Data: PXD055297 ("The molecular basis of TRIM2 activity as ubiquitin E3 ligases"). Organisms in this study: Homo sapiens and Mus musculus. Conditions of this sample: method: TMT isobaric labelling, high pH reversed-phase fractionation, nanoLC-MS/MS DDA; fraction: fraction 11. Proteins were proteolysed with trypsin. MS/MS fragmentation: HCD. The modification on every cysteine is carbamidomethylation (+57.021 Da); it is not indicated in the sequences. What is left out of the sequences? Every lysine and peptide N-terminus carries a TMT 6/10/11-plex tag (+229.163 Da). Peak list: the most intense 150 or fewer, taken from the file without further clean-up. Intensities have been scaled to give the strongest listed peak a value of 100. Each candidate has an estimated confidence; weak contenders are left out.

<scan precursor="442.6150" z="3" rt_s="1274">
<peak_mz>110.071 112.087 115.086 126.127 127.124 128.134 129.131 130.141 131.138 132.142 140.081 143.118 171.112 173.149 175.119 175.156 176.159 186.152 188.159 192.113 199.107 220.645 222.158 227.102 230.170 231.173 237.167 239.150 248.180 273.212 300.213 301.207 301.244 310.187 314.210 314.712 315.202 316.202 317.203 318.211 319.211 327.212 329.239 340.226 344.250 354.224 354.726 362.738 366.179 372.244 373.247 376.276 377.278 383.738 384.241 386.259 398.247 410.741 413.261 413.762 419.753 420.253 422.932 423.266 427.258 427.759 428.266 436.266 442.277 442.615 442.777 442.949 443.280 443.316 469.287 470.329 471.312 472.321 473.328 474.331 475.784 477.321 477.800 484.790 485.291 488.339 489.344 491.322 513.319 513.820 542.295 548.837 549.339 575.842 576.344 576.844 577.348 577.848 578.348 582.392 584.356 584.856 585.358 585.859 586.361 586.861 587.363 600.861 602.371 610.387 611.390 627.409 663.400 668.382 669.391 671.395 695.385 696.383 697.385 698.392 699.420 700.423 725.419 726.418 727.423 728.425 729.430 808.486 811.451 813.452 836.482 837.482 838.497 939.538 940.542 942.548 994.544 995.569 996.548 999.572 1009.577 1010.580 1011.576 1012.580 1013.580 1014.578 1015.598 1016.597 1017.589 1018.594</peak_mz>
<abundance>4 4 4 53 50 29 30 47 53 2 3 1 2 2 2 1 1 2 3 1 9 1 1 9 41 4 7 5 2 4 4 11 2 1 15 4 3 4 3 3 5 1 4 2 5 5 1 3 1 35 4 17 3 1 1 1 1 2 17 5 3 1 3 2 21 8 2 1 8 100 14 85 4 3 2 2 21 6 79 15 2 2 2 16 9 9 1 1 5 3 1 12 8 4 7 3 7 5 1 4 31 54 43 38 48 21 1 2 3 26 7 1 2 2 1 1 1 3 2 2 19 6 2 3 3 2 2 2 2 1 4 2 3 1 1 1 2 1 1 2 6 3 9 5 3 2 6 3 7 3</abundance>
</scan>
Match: AAVRPEPK, probability 0.99
Explained intensity: 63%
Bonds covered: 7 of 7
Protein match: Uncharacterized protein (6330403K07Rik, Q9D3C2)
Neutral mass: 1324.823 Da
Fragment matches: 112.087 imm(R-NH3), 126.127 reporter ion, 127.124 reporter ion, 128.134 reporter ion, 129.131 reporter ion, 130.141 reporter ion, 131.138 reporter ion, 132.142 reporter ion isotope, 143.118 int. AV-CO, 171.112 int. AV, 199.107 int. PE-CO, 227.102 int. PE, 230.170 intact tag, 231.173 intact tag isotope, 237.167 y2++, 273.212 a1, 301.207 b1, 314.210 b4++, 314.712 b4++ isotope, 327.212 int. AVR, 344.250 a2, 354.224 b5-NH3++, 354.726 b5-NH3++ isotope, 362.738 b5++, 372.244 b2, 373.247 b2 isotope, 376.276 y1, 377.278 y1 isotope, 419.753 y5-NH3++, 420.253 y5-NH3++ isotope, 427.258 b6++, 427.759 b6++ isotope, 442.615 precursor+++, 442.949 precursor+++ isotope, 443.280 precursor+++ 2nd isotope, 469.287 y6-NH3++, 471.312 b3, 473.328 y2, 474.331 y2 isotope, 475.784 b7++, 477.800 y6++, 513.319 y7++, 513.820 y7++ isotope, 584.356 y3-H2O, 602.371 y3, 610.387 b4-NH3, 611.390 b4-NH3 isotope, 627.409 b4, 699.420 y4, 700.423 y4 isotope, 836.482 b6-NH3, 837.482 b6-NH3 isotope, 838.497 y5-NH3